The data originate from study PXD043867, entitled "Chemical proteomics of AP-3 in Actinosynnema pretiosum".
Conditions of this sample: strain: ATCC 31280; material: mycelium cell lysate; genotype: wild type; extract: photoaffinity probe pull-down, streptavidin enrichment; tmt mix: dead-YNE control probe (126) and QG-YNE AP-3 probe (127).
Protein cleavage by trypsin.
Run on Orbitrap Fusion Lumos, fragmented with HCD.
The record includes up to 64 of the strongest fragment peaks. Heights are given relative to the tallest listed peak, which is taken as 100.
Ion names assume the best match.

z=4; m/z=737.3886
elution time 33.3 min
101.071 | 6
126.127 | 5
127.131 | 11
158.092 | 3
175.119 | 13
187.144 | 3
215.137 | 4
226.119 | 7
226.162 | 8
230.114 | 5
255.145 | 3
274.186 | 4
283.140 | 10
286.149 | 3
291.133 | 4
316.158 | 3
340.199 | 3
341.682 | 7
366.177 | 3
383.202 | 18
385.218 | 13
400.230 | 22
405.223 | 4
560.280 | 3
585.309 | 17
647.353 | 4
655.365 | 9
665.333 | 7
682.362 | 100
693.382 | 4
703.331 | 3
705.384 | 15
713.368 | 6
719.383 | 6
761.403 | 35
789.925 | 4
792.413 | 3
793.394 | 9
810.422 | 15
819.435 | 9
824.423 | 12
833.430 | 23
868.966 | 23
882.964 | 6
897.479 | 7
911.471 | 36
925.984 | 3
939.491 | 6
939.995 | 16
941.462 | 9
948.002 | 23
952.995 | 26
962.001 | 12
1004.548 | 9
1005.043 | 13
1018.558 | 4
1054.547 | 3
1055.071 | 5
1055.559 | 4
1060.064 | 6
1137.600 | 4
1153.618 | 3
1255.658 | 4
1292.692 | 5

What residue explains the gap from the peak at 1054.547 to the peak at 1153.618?
The gap comes to 99.071. The residue that fits is valine (V), residue mass 99.068.

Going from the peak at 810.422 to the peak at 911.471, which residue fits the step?
The peaks are 101.049 apart, matching threonine (T) with residue mass 101.048.

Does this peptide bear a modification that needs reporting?
None to report.

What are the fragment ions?
y1 = 175.119, y3 = 400.230, y5 = 585.309, y6 = 682.362, y6^2 = 341.682, y7 = 810.422, y8 = 911.471, b3 = 385.218, b9 = 941.462, b10 = 1054.547, b11 = 1153.618, b12^2 = 655.365, b14^2 = 761.403, b15^2 = 789.925, b16^2 = 833.430, b17^2 = 882.964, b19^2 = 962.001, y1-NH3 = 158.092, y2-NH3 = 286.149, y3-NH3 = 383.202, y6-NH3 = 665.333, y7-NH3 = 793.394, b12-NH3 = 1292.692, b16-H2O^2 = 824.423, b19-H2O^2 = 952.995, b21-H2O^2 = 1060.064, TL-CO internal = 187.144, TL internal = 215.137, QP internal = 226.119, TQ internal = 230.114, QPG internal = 283.140, Q immonium = 101.071, b10 M+1 = 1055.559

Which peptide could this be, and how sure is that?
LDRPSGSVELVRPDGSVGTLTQPGQPQR
Posterior probability: 0.99
Not ruled out: none close